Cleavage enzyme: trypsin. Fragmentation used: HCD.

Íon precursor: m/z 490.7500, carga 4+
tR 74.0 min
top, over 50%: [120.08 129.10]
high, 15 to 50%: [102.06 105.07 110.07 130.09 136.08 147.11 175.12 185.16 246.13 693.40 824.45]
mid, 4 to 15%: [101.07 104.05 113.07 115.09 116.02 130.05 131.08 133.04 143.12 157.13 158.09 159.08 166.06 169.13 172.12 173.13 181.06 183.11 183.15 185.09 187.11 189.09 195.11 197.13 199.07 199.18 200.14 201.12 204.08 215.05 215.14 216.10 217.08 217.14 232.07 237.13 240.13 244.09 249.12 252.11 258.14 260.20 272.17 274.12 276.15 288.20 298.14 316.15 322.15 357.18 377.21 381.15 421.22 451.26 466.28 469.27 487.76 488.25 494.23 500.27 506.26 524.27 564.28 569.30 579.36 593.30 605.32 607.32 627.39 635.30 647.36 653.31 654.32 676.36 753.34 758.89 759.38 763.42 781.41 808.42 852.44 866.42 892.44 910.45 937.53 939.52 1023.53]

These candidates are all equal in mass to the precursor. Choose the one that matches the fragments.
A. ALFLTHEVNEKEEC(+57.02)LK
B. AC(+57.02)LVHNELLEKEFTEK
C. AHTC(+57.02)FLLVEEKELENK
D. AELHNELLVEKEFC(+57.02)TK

It is B, AC(+57.02)LVHNELLEKEFTEK.

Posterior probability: 99%
Assignments: 147.11 [y1] | 276.15 [y2] | 377.21 [y3] | 524.27 [y4] | 653.31 [y5] | 781.41 [y6] | 910.45 [y7] | 1023.53 [y8] | 758.89 [y12²⁺] | 506.26 [y12³⁺] | 808.42 [y13²⁺] | 232.07 [b2] | 129.10 [y1-H2O] | 130.09 [y1-NH3] | 258.14 [y2-H2O] | 635.30 [y5-H2O] | 892.44 [y7-H2O] | 204.08 [a2] | 357.18 [internal NEL] | 381.15 [internal HNE] | 494.23 [internal HNEL] | 500.27 [internal LEKE] | 102.06 [imm(E)] | 110.07 [imm(H)] | 120.08 [imm(F)] | 133.04 [imm(C(cam))]